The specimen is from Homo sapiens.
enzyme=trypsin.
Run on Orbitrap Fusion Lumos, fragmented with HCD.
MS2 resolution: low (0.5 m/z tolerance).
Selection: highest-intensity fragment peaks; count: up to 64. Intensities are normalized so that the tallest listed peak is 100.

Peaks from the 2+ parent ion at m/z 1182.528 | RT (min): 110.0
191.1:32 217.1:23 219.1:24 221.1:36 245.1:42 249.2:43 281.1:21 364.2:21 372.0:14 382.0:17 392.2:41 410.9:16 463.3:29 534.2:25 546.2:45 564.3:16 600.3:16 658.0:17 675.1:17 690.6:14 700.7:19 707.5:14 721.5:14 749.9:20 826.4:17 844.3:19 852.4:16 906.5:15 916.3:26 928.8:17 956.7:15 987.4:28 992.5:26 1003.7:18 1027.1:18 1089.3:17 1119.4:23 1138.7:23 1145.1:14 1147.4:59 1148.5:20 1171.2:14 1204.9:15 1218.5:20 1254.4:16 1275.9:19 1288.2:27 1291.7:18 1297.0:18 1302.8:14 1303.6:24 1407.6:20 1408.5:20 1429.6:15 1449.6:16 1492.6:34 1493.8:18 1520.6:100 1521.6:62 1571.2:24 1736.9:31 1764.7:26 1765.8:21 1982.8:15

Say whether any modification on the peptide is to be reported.
No modification to report.

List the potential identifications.
AFEDAAEEFHPYIPFFATFD
How sure: 99%

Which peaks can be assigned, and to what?
191.1: a2; 219.1: b2; 281.1: y2; 364.2: y3-H2O; 382.0: y3; 463.3: b4; 534.2: b5; 600.3: y5; 826.4: y7-H2O; 844.3: y7; 992.5: b9-H2O; 1119.4: a10; 1147.4: b10; 1148.5: b10 iso1; 1407.6: b12; 1408.5: b12 iso1; 1520.6: b13; 1521.6: b13 iso1; 1764.7: b15; 1765.8: b15 iso1; 1982.8: b17

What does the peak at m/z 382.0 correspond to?
m/z 382.0 is identified as y3, representing the last 3 residues (TFD), charge 1+.